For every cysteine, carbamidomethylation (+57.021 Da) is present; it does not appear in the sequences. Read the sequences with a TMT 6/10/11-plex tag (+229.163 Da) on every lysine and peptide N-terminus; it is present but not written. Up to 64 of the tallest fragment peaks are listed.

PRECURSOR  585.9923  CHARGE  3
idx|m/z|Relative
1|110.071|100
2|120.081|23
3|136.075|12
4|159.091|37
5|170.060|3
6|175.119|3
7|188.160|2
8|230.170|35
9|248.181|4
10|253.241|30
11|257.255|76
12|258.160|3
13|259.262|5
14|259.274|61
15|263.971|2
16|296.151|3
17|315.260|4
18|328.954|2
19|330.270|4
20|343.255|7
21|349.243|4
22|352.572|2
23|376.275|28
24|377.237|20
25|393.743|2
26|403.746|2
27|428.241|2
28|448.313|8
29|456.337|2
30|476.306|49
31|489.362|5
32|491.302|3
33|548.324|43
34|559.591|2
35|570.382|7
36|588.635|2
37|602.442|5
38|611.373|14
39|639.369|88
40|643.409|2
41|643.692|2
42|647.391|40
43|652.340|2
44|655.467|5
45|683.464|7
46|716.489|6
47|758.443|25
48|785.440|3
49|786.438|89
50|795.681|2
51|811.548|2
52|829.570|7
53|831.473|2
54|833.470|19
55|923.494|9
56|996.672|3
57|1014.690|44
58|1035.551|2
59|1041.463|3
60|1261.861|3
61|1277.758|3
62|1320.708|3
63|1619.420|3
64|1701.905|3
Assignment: FVYFHWVGDK (99%)
Molecular formula: C82[13C]8H124N16[15N]2O18
Calculated mass: 1754.9550 Da
Precursor mass error: +0.0 ppm
Bonds covered: 9 of 9
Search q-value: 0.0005
Order not shown by the fragments: none
Ion assignments:
- 110.071: H immonium
- 120.081: F immonium
- 136.075: Y immonium
- 159.091: W immonium
- 230.170: whole tag
- 349.243: a1
- 376.275: y1
- 377.237: b1
- 448.313: a2
- 476.306: b2
- 491.302: y2
- 548.324: y3
- 611.373: a3
- 639.369: b3
- 647.391: y4
- 758.443: a4
- 786.438: b4
- 833.470: y5
- 923.494: b5

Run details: The biological source of the sample is Mytilus galloprovincialis. Experimental condition: run type: fraction series; material: gills; mixed conditions: control, solvent control (acetone) and TDCPP 10 µg/L at 7 and 28 days; extract: high pH reversed-phase peptide fraction; fraction: fraction 8. For digestion, trypsin was used. Instrument: LTQ Orbitrap Elite.